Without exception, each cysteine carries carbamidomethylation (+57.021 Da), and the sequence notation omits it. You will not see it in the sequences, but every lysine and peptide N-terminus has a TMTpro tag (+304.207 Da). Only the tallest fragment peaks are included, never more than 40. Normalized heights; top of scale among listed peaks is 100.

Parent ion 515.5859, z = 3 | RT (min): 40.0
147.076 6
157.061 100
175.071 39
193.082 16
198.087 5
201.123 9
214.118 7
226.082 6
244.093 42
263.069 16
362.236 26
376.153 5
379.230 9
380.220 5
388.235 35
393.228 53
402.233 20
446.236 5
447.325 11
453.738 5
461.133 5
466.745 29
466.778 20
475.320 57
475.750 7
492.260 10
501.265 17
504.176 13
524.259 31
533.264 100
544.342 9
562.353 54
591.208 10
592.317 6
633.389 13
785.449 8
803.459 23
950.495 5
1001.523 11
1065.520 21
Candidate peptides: not identified
Neutral mass: 1543.736 Da

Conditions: Taxonomy: Homo sapiens. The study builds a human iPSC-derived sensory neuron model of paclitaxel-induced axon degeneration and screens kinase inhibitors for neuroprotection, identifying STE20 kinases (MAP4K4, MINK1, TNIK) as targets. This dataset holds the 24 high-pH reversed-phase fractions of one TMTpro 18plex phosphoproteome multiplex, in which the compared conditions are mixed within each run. Sample conditions: run type: fraction series; extract: Fe-NTA phosphopeptide enrichment; fraction: 2. Protein cleavage by trypsin. Instrument used: Orbitrap Ascend. Fragmentation used: HCD.